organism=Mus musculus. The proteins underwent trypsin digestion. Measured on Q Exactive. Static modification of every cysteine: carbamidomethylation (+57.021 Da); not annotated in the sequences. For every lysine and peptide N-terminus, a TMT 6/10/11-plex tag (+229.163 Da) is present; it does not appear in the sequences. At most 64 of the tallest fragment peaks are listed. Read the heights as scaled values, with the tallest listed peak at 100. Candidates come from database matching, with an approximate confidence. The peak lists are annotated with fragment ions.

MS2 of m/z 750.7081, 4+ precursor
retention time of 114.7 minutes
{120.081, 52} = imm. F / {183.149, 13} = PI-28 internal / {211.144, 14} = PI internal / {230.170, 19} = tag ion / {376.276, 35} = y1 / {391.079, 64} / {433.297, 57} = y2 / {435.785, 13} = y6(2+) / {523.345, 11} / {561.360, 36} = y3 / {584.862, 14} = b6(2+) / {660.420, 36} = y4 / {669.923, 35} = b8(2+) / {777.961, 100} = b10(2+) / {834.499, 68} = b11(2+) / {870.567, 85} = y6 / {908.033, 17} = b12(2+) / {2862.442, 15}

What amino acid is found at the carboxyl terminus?
K = lysine.

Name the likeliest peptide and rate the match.
EIEKPIAVSELFTTLPIVQGK (high)